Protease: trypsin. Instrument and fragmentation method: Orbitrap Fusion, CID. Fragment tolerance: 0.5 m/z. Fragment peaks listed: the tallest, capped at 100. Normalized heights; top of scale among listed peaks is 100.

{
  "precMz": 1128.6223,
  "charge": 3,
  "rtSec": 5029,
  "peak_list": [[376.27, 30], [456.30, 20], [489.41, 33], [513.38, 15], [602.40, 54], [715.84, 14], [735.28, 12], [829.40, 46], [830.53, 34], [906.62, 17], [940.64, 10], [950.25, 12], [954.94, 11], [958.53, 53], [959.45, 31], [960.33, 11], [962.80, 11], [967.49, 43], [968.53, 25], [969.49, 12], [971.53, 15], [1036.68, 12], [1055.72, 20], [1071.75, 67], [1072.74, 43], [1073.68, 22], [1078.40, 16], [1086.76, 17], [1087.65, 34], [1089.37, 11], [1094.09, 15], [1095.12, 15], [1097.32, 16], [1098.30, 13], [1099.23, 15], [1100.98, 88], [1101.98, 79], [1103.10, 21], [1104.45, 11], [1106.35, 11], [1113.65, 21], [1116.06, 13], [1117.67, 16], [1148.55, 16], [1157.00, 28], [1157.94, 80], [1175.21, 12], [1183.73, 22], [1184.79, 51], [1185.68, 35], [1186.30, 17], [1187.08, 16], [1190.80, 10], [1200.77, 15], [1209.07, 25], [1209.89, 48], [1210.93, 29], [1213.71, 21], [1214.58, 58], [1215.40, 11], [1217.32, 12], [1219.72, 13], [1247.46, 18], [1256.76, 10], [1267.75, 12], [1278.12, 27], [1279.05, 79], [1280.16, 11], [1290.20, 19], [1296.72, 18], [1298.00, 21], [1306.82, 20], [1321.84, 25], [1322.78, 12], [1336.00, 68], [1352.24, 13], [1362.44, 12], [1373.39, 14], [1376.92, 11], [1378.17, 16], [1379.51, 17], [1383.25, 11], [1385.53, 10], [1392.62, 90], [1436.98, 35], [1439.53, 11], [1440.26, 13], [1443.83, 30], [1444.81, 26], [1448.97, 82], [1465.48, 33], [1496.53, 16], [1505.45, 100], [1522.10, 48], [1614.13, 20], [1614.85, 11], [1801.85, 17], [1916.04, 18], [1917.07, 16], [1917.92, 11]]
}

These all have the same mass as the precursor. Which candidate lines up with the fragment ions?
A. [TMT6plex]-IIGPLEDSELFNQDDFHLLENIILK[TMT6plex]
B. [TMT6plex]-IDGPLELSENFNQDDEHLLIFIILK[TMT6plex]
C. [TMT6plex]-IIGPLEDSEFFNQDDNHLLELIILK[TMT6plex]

A. b and y ions matched in the spectrum: 23 for A, 13 for B and 13 for C.

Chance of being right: 99%
Identified fragments: y1 at 376.27 | b2 at 456.30 | y2 at 489.41 | b3 at 513.38 | y3 at 602.40 | y5 at 829.40 | y6 at 958.53 | y6 isotope at 959.45 | b7 at 967.49 | b7 isotope at 968.53 | y14^2+ at 971.53 | y7 at 1071.75 | y7 isotope at 1072.74 | y16^2+ or b17^2+ at 1100.98 | b18^2+ at 1157.00 | b9 at 1183.73 | y8 at 1184.79 | y8 isotope at 1185.68 | y18^2+ at 1209.07 | b19^2+ at 1213.71 | b20^2+ at 1278.12 | b10 at 1296.72 | y9 at 1321.84 | y9 isotope at 1322.78 | b11 at 1443.83 | b11 isotope at 1444.81 | b15 at 1916.04 | b15 isotope at 1917.07